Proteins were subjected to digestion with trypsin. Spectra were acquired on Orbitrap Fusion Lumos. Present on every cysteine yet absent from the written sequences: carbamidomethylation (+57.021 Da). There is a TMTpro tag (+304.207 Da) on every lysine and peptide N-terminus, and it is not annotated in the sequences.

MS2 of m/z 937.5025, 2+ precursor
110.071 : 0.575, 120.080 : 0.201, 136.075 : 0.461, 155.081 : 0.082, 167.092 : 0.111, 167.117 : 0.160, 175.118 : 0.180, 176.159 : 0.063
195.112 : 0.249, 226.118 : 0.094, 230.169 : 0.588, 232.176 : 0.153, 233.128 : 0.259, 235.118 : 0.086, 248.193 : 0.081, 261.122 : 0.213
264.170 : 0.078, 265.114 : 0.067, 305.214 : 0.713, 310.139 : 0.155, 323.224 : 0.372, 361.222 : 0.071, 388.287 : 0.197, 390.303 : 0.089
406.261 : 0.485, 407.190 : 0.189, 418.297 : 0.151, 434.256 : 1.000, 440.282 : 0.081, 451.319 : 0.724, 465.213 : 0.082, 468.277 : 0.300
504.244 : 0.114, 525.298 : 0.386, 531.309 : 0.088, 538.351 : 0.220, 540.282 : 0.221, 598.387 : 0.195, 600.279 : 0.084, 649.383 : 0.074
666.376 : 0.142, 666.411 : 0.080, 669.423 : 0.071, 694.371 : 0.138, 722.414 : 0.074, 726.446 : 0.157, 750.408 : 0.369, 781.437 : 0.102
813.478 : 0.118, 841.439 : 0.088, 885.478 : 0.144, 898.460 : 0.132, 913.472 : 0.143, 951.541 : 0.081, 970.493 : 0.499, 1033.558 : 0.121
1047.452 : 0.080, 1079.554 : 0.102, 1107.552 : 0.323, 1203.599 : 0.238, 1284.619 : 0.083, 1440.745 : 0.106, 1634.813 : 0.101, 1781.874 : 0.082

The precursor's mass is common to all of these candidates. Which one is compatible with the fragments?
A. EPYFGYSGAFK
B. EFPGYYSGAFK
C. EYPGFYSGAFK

Which one? A, EPYFGYSGAFK.

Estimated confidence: very strong
Fragment matches: imm. F 120.08, imm. Y 136.08, tag ion 305.21, a1 406.26, b1 434.26, y1 451.32, int PYFG 465.21, b2 531.31, y2 598.39, a3 666.38, y3 669.42, b3 694.37, y4 726.45, y5 813.48, b4 841.44, b5 898.46, y7 1033.56, y10 1440.75